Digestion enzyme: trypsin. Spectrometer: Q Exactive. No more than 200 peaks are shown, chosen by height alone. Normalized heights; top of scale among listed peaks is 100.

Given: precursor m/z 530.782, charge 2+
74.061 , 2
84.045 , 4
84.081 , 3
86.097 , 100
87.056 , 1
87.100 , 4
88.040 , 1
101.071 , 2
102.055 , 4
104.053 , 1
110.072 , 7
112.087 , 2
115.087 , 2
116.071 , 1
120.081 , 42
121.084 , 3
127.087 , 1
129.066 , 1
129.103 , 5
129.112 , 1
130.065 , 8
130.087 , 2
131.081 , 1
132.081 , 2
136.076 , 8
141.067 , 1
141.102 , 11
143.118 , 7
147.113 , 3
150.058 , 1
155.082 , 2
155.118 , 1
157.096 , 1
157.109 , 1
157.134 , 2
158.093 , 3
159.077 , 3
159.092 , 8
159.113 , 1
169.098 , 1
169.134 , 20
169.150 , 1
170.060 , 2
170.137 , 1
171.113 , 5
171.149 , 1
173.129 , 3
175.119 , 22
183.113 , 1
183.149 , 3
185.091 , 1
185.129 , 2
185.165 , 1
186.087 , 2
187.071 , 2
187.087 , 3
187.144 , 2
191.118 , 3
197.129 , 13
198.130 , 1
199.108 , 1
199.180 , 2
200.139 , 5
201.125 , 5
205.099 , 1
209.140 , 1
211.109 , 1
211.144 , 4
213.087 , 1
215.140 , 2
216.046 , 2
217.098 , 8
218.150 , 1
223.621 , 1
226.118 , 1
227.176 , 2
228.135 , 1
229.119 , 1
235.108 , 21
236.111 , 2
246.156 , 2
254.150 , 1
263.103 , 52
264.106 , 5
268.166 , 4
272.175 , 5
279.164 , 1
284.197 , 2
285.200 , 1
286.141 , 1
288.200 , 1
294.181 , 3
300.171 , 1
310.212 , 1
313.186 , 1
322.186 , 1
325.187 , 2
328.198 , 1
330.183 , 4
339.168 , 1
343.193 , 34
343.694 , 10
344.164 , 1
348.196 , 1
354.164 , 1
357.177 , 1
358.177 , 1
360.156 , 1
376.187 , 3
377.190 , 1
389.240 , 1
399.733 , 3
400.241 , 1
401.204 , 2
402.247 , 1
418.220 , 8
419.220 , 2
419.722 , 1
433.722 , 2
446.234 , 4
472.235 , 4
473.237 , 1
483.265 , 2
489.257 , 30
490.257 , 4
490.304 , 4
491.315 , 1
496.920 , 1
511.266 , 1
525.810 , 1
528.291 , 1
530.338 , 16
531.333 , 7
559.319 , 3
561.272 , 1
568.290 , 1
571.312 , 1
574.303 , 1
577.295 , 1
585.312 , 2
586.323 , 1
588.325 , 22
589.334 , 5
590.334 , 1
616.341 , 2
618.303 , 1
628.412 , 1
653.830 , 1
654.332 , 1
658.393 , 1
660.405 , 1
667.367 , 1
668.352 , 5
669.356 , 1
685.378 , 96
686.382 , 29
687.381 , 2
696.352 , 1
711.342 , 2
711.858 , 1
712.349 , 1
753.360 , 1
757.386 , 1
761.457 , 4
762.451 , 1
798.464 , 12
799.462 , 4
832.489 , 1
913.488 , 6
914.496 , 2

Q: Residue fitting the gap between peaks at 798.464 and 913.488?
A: That is a gap of 115.024, so it matches aspartate (D) (residue mass 115.027).

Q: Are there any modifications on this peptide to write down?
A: No, none.

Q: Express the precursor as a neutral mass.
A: A neutral mass of 1059.549 Da follows from (m/z − 1.00728) × 2.

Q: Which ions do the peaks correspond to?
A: y1 +R at 175.119; y3 +GW at 418.220; y4 +A at 489.257; y5 +V at 588.325; y6 +P at 685.378; y6^2 at 343.193; y7 +L at 798.464; y7^2 at 399.733; y8 +D at 913.488; b2 +FD at 263.103; b3 +L at 376.187; y1-H2O at 157.109; y1-NH3 at 158.093; y4-NH3 at 472.235; y6-NH3 at 668.352; b3-H2O at 358.177; a2 at 235.108; a3 at 348.196; internal AG-CO at 101.071; internal AG at 129.066; internal VA-CO at 143.118; internal PV-CO at 169.134; internal VA at 171.113; internal LP-CO at 183.149; internal PV at 197.129; internal DL-CO at 201.125; internal LP at 211.144; internal VAG at 228.135; internal DL at 229.119; internal PVA at 268.166; internal LPV at 310.212; internal PVAG at 325.187; internal PVAGW at 511.266; imm(L/I) at 86.097; imm(D) at 88.040; imm(R-NH3) at 112.087; imm(F) at 120.081; imm(R) at 129.112; imm(W) at 159.092; imm(L/I)+i at 87.100; imm(F)+i at 121.084; internal PV-CO+i at 170.137; internal PV+i at 198.130; a2+i at 236.111; b2+i at 264.106; y6^2+i at 343.694; b3+i at 377.190; y3+i at 419.220; y4-NH3+i at 473.237; y4+i at 490.257; y5+i at 589.334; y5+2i at 590.334; y6-NH3+i at 669.356; y6+i at 686.382; y6+2i at 687.381; y7+i at 799.462; y8+i at 914.496

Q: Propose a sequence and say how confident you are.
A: FDLPVAGWR 99%

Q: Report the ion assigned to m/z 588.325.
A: You are looking at y5 at m/z 588.325, which corresponds to the last 5 residues (VAGWR), charge 1+.

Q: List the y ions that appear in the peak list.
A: y1, y3, y4, y5, y6, y7 and y8.

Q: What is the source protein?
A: NAD kinase (nadK, Q0RFC4), residues 282 to 290.